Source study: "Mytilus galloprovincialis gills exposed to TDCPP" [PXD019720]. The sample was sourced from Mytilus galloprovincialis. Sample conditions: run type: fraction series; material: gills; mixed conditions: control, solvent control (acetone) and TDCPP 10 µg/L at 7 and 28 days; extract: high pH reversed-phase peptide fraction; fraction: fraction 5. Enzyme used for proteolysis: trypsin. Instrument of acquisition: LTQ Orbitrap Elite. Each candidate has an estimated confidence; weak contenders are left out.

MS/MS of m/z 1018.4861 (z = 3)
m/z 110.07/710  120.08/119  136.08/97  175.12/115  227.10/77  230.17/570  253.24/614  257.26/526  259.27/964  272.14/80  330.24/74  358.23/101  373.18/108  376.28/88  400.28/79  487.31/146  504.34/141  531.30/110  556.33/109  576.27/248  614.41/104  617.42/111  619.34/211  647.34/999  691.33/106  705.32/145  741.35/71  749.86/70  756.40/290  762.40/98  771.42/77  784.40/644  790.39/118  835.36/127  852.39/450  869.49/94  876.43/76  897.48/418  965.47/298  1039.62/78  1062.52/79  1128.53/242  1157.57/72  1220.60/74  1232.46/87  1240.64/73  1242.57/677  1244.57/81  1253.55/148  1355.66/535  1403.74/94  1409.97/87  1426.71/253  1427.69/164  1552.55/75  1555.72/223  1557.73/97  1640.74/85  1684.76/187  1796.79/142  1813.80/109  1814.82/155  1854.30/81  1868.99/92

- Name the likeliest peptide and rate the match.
  [TMT6plex]-GLSC[Carbamidomethyl]HLTQNEEEALNYLFEGETNR
Confidence in the match: confident, 99%

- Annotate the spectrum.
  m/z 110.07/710 [immonium H]  120.08/119 [immonium F]  136.08/97 [immonium Y]  175.12/115 [y1]  227.10/77 [unassigned]  230.17/570 [intact tag]  253.24/614 [unassigned]  257.26/526 [unassigned]  259.27/964 [unassigned]  272.14/80 [y2-NH3]  330.24/74 [unassigned]  358.23/101 [unassigned]  373.18/108 [y3-NH3]  376.28/88 [unassigned]  400.28/79 [b2]  487.31/146 [b3]  504.34/141 [unassigned]  531.30/110 [unassigned]  556.33/109 [unassigned]  576.27/248 [y5]  614.41/104 [unassigned]  617.42/111 [unassigned]  619.34/211 [a4]  647.34/999 [b4]  691.33/106 [unassigned]  705.32/145 [y6]  741.35/71 [b11-NH3++]  749.86/70 [b11++]  756.40/290 [a5]  762.40/98 [unassigned]  771.42/77 [unassigned]  784.40/644 [b5]  790.39/118 [unassigned]  835.36/127 [y7-NH3]  852.39/450 [y7]  869.49/94 [a6]  876.43/76 [unassigned]  897.48/418 [b6]  965.47/298 [y8]  1039.62/78 [unassigned]  1062.52/79 [unassigned]  1128.53/242 [y9]  1157.57/72 [unassigned]  1220.60/74 [unassigned]  1232.46/87 [unassigned]  1240.64/73 [unassigned]  1242.57/677 [y10]  1244.57/81 [unassigned]  1253.55/148 [unassigned]  1355.66/535 [y11]  1403.74/94 [unassigned]  1409.97/87 [unassigned]  1426.71/253 [unassigned]  1427.69/164 [unassigned]  1552.55/75 [unassigned]  1555.72/223 [unassigned]  1557.73/97 [unassigned]  1640.74/85 [unassigned]  1684.76/187 [unassigned]  1796.79/142 [y15-NH3]  1813.80/109 [unassigned]  1814.82/155 [unassigned]  1854.30/81 [unassigned]  1868.99/92 [unassigned]